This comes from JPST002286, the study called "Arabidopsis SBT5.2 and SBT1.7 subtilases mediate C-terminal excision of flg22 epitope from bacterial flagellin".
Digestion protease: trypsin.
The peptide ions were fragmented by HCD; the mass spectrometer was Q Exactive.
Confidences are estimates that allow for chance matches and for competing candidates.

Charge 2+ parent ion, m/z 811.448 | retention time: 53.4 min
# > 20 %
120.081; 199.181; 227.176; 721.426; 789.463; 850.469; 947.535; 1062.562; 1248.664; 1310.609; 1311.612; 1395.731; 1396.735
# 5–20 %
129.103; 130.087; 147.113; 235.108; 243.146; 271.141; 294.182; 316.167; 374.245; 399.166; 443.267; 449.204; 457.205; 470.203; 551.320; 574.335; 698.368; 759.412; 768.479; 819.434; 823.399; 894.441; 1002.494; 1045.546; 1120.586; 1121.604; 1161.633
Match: IIFSVDGTPIREFK 99%
Modified residues: none
Chemical formula: C76H120N18O21
Monoisotopic mass: 1620.8875 Da
Explained intensity: 65%
Observed mass: 1620.881 Da
Order taken from the database: G7-T8, P9-E12
Fragment assignments: {"y1": 147.113, "y2": 294.182, "y6": 789.463, "y8": 947.535, "y9": 1062.562, "y10": 1161.633, "y11": 1248.664, "y12": 1395.731, "y12^2": 698.368, "b2": 227.176, "b3": 374.245, "y1-H2O": 129.103, "y1-NH3": 130.087, "b4-H2O": 443.267, "a2": 199.181, "FS internal": 235.108, "FSVD internal": 449.204, "immonium F": 120.081, "y12 iso1": 1396.735}